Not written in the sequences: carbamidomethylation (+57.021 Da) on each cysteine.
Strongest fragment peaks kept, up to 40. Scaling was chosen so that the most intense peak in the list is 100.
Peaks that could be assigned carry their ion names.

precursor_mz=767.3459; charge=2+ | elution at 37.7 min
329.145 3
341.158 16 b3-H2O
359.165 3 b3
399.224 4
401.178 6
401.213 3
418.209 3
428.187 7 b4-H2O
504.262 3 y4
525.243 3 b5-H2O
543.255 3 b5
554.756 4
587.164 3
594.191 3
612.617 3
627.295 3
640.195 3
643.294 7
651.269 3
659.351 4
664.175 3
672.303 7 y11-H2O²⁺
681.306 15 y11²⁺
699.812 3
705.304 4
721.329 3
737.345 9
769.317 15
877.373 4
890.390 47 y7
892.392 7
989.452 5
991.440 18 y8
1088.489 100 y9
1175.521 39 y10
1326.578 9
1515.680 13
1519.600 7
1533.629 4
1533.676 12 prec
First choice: ATWSPTPECEEVK (near certain)
Chemical formula: C66H100N16O24S
Theoretical neutral mass: 1532.6817 Da
Precursor mass error: -2.9 ppm
Matched intensity: 67%
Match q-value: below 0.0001
Order not fixed by the main ion series: A1-T2, P7-C9, E10-K13

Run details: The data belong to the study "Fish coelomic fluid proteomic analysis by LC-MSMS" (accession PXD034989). For digestion, trypsin was used. Spectra from timsTOF Pro.